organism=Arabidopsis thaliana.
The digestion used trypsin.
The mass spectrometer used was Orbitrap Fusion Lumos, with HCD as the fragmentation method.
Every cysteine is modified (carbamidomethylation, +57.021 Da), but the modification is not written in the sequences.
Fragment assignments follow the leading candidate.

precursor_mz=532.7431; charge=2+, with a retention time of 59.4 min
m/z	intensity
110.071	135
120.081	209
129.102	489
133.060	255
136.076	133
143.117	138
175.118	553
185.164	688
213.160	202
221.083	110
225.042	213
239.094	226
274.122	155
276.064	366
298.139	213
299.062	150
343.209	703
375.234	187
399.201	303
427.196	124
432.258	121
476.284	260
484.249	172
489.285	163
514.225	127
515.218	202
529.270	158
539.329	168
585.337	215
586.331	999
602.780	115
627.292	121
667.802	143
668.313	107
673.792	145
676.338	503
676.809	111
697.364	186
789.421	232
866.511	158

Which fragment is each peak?
343.209 [y3], 175.118 [y1], 676.338 [y6], 276.064 [b2], 789.421 [y7], 120.081 [immonium F], 529.270 [y5]

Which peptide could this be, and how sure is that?
DCLFADPAR (0.98)

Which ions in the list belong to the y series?
y1, y3, y5, y6 and y7.

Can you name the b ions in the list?
b2.

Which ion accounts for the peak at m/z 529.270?
The peak at m/z 529.270 is y5: the last 5 residues (ADPAR), charge 1+.

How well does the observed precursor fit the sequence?
Error in ppm: -3.8 (calculated m/z 532.7451).